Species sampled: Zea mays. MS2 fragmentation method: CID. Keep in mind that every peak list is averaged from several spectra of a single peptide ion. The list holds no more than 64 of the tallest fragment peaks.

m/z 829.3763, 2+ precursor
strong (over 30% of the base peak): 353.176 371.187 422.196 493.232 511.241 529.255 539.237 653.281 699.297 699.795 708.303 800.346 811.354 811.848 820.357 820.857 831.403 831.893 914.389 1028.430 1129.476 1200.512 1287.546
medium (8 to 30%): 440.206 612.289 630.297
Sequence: ELQSATNNFNYDNK - firm
Modified residues: none
Intensity explained: 82%
Backbone bonds with an ion: 9 of 13
Fragment annotation:
* 539.237 = y4
* 653.281 = y5
* 800.346 = y6
* 914.389 = y7
* 1028.430 = y8
* 1129.476 = y9
* 1200.512 = y10
* 1287.546 = y11
* 708.303 = y12²⁺
* 371.187 = b3
* 529.255 = b5
* 630.297 = b6
* 699.297 = y12-H2O²⁺
* 699.795 = y12-NH3²⁺
* 353.176 = b3-H2O
* 440.206 = b4-H2O
* 511.241 = b5-H2O
* 612.289 = b6-H2O
* 820.357 = p-H2O²⁺
* 820.857 = p-NH3²⁺